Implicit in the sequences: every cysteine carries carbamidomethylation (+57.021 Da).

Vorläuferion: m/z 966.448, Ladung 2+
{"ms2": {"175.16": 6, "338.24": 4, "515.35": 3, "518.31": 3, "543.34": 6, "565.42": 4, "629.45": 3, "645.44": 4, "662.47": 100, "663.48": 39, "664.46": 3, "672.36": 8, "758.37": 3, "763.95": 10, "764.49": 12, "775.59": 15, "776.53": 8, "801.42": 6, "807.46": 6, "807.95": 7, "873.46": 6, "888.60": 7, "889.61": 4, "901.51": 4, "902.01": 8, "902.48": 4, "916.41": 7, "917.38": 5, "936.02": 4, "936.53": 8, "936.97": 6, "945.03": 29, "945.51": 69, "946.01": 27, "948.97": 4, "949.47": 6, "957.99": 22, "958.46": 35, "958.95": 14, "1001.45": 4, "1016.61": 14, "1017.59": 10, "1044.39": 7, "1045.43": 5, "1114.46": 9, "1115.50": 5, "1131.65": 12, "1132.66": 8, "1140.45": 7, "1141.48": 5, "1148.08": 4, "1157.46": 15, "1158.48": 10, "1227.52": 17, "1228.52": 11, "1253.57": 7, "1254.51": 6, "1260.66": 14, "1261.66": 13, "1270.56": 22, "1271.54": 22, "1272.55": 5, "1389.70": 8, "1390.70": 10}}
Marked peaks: 175.16 = y1, 338.24 = y2, 515.35 = a5, 543.34 = b5, 565.42 = y4, 645.44 = y5-NH3, 662.47 = y5, 663.48 = y5 13C, 672.36 = b6, 758.37 = y6-NH3, 763.95 = y12++, 775.59 = y6, 776.53 = y6 13C, 801.42 = b7, 807.46 = y13++, 888.60 = y7, 889.61 = y7 13C, 901.51 = y15++, 916.41 = b8, 917.38 = b8 13C, 1016.61 = y8, 1017.59 = y8 13C, 1044.39 = b9, 1045.43 = b9 13C, 1131.65 = y9, 1132.66 = y9 13C, 1140.45 = b10-NH3, 1141.48 = b10-NH3 13C, 1157.46 = b10, 1158.48 = b10 13C, 1253.57 = b11-NH3, 1254.51 = b11-NH3 13C, 1260.66 = y10, 1261.66 = y10 13C, 1270.56 = b11, 1271.54 = b11 13C, 1389.70 = y11
Candidate: [Carbamyl]-SGMSHEEDQLIPNLYR [likely]

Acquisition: Organism(s): Homo sapiens. Digestion of the proteins employed trypsin. How were the spectra acquired? On Orbitrap Fusion Lumos, using HCD. Fragment tolerance: 0.5 m/z.